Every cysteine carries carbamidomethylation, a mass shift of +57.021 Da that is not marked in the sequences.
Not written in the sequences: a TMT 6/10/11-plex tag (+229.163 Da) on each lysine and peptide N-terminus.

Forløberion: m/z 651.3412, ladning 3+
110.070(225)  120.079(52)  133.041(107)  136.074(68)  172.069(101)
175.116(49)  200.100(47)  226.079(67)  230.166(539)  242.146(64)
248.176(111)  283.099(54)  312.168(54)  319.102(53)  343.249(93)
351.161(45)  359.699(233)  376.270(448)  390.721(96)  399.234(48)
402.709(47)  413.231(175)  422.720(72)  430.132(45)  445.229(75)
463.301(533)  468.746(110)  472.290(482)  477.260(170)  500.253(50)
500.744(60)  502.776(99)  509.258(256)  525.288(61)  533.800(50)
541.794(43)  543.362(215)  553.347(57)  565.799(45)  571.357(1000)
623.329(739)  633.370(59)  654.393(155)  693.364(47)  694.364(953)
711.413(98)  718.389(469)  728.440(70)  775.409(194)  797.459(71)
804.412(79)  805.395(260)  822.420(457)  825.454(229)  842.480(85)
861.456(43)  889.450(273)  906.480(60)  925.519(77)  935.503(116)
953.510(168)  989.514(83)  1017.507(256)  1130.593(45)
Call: LEVM[Oxidation]GNQLQACSK
Assignment confidence: confident
Formula: C76[13C]8H144N20[15N]2O26S2 | Precursor mass error: -13.0 ppm | Matched intensity: 73% | Cleavages seen: 12 of 12 | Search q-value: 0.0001 | Stretches of unproven order: none
Labelled peaks: 376.270: y1+, 463.301: y2+, 623.329: y3+, 312.168: y3++, 694.364: y4+, 822.420: y5+, 935.503: y6+, 343.249: b1+, 472.290: b2+, 571.357: b3+, 718.389: b4+, 775.409: b5+, 889.450: b6+, 1017.507: b7+, 1130.593: b8+, 804.412: y5-H2O+, 402.709: y5-H2O++, 553.347: b3-H2O+, 654.393: b4-CH4SO+, 711.413: b5-CH4SO+, 825.454: b6-CH4SO+, 953.510: b7-CH4SO+, 543.362: a3+, 861.456: a6+, 989.514: a7+, 172.069: GN internal, 200.100: QA internal, 242.146: QL internal, 319.102: M[Oxidation]GN internal, 133.041: immonium C(cam), 230.166: tag ion

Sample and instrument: Derived from Mus musculus. The sample: run type: fraction series; material: striatum; mixed conditions: vehicle + L-dopa and sitagliptin + L-dopa; fraction: fraction 01. Proteins were proteolysed with trypsin. For these measurements the instrument was Orbitrap Exploris 240 and fragmentation was done by HCD.